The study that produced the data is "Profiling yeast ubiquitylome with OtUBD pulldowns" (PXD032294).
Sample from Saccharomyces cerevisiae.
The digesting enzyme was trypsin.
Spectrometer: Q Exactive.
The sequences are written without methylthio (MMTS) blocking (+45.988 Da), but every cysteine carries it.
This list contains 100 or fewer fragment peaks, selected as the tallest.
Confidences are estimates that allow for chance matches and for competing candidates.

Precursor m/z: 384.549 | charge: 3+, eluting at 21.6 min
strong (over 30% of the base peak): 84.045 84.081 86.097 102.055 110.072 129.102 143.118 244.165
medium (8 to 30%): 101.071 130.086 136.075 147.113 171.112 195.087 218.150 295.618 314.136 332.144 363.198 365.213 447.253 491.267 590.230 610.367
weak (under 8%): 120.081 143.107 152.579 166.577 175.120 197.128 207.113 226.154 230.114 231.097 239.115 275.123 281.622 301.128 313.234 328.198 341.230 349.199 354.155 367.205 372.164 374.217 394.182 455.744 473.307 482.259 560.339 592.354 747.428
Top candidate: GLAYHHTKPK
How sure: 99%
Cleavages seen: 7 of 9 | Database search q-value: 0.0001 | Residues whose order the peaks leave open: G1-L2, T7-K8
Fragment assignments: 147.113 = y(1), 244.165 = y(2), 473.307 = y(4), 610.367 = y(5), 747.428 = y(6), 374.217 = y(6)^2, 455.744 = y(7)^2, 491.267 = y(8)^2, 171.112 = b(2), 129.102 = y(1)-H2O, 130.086 = y(1)-NH3, 226.154 = y(2)-H2O, 592.354 = y(5)-H2O, 365.213 = y(6)-H2O^2, 482.259 = y(8)-H2O^2, 143.118 = a(2), 239.115 = int HT, 275.123 = int HH, 301.128 = int YH, 372.164 = int AYH, 84.081 = imm K-NH3, 86.097 = imm L/I, 110.072 = imm H, 136.075 = imm Y
Another precursor seems to contribute: HGHEELTQAK, charge 3, m/z 383.86; its peaks: 195.087 = b(2), 218.150 = y(2), 332.144 = b(3), 447.253 = y(4), 560.339 = y(5), 590.230 = b(5)